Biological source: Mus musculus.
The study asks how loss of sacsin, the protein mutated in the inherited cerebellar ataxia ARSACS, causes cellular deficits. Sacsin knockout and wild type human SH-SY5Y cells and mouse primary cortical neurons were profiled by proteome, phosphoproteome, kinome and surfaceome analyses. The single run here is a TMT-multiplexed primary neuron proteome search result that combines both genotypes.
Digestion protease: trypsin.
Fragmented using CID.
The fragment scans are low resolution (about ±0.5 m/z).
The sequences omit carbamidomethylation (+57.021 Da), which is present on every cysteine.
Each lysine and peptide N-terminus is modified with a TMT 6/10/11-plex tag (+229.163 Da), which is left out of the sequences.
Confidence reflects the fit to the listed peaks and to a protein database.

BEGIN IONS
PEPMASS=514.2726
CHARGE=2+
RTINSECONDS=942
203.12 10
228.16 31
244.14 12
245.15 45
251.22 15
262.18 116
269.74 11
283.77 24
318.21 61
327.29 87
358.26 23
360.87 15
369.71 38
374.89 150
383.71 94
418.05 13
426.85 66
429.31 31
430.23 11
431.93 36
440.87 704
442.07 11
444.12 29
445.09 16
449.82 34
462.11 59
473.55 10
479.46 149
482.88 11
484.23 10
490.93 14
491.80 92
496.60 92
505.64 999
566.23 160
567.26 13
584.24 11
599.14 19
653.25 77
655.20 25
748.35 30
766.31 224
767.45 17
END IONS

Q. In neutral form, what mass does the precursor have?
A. Result 1026.531 Da; calc: (m/z − 1.00728) × 2.

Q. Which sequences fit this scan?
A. {"QAHSLNE": "secure, 99%"}

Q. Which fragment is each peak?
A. 262.18 -> y2, 358.26 -> b1, 383.71 -> b5++, 429.31 -> b2, 430.23 -> b2 isotope, 440.87 -> b6++, 444.12 -> y4-H2O, 462.11 -> y4, 505.64 -> p-H2O++, 566.23 -> b3, 567.26 -> b3 isotope, 653.25 -> b4, 748.35 -> b5-H2O, 766.31 -> b5, 767.45 -> b5 isotope

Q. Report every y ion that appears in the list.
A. y2 and y4.

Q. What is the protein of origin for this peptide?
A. Sugar phosphate exchanger 3 (Slc37a3, Q3TIT8), residues 488 to 494.

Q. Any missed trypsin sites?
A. It has none.

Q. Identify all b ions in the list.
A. b1, b2, b3, b4, b5 and b6.